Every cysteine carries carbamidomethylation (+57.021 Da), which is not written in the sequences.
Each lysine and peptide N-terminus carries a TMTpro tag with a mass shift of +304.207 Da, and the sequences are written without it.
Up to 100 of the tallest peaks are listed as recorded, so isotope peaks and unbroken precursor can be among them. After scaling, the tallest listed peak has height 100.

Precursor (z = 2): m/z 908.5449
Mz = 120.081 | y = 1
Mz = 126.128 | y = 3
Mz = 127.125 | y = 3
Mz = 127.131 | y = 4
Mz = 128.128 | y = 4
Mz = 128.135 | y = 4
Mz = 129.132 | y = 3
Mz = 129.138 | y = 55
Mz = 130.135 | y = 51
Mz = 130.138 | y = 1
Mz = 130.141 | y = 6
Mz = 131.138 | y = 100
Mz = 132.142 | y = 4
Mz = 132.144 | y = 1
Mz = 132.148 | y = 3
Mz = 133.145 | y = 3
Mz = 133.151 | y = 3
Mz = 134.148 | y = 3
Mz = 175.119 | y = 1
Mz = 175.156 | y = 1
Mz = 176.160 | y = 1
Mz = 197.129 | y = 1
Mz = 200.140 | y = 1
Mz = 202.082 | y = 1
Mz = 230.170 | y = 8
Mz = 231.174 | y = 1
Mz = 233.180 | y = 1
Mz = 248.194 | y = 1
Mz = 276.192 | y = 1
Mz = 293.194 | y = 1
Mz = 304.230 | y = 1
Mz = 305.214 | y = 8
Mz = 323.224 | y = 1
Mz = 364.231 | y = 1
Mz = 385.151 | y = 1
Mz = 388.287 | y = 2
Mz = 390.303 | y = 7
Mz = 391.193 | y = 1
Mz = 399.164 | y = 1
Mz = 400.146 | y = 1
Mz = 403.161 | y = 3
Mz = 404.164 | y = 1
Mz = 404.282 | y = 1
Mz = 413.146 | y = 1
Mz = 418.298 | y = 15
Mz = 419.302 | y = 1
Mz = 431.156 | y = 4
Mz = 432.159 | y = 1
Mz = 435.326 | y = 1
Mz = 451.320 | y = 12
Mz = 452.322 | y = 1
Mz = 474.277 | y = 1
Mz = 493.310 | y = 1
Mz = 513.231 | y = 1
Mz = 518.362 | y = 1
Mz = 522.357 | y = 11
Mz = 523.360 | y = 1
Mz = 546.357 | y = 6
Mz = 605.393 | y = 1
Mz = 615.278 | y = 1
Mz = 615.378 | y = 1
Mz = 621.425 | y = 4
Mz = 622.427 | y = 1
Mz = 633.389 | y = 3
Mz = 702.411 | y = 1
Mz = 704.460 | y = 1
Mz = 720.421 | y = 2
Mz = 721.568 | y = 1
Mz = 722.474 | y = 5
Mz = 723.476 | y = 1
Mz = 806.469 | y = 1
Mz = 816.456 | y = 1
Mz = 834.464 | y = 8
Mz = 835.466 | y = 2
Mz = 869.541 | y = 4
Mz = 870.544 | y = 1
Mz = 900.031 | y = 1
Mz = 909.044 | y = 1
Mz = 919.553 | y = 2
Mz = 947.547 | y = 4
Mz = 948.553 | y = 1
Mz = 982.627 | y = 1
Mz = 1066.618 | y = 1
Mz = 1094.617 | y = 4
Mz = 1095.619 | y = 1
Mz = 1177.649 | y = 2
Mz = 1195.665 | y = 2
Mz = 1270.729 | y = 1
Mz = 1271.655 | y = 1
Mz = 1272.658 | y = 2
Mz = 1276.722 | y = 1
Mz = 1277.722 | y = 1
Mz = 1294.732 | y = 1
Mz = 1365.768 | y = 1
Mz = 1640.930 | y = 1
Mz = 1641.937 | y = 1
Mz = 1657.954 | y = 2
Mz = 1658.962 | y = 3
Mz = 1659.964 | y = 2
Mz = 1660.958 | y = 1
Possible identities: {"LQSSNIFTVAK": 0.99}
Mods: only the fixed ones
Formula: C70[13C]14H140N16[15N]4O23
Theoretical neutral mass: 1815.0751 Da
Precursor error: +0.1 ppm
Backbone bonds with an ion: 10 of 10
Order not shown by the fragments: none
What each peak is: 120.081 immonium F, 126.128 reporter ion, 127.125 reporter ion, 127.131 reporter ion, 128.128 reporter ion, 128.135 reporter ion, 129.132 reporter ion, 129.138 reporter ion, 130.135 reporter ion, 130.138 reporter ion, 130.141 reporter ion, 131.138 reporter ion, 132.142 reporter ion, 132.144 reporter ion, 132.148 reporter ion, 133.145 reporter ion, 133.151 reporter ion, 134.148 reporter ion, 202.082 internal SN, 305.214 intact tag, 390.303 a_1, 418.298 b_1, 419.302 b_1+i, 451.320 y_1, 452.322 y_1+i, 518.362 a_2, 522.357 y_2, 523.360 y_2+i, 546.357 b_2, 605.393 a_3, 615.378 b_3-H2O, 621.425 y_3, 622.427 y_3+i, 633.389 b_3, 702.411 b_4-H2O, 704.460 y_4-H2O, 720.421 b_4, 722.474 y_4, 723.476 y_4+i, 806.469 a_5, 816.456 b_5-H2O, 834.464 b_5, 835.466 b_5+i, 869.541 y_5, 870.544 y_5+i, 900.031 prec-NH3(2+), 919.553 a_6, 947.547 b_6, 948.553 b_6+i, 982.627 y_6, 1066.618 a_7, 1094.617 b_7, 1095.619 b_7+i, 1177.649 b_8-H2O, 1195.665 b_8, 1270.729 y_9, 1276.722 b_9-H2O, 1277.722 b_9-H2O+i, 1294.732 b_9, 1365.768 b_10

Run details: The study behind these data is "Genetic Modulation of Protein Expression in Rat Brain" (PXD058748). Sample species: Rattus norvegicus. Sample details: material: whole brain. Protease used: trypsin. Setup: Orbitrap Fusion, HCD.